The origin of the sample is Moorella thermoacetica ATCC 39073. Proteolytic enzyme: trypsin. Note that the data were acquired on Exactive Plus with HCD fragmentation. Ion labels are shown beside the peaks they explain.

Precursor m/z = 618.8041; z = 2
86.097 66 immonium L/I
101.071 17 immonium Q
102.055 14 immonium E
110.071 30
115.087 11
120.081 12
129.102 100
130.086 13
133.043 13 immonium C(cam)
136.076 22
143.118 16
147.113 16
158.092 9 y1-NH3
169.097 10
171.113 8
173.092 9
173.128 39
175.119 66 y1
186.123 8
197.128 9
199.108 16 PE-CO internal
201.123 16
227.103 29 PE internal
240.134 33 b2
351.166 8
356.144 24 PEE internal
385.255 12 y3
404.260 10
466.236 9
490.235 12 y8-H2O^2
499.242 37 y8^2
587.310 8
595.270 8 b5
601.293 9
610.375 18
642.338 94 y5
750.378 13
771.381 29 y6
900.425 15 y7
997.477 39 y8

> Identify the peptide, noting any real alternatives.
1) (-17.03)-QKPEEPC(+57.02)PIR 0.99

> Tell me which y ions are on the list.
y1, y3, y5, y6, y7 and y8.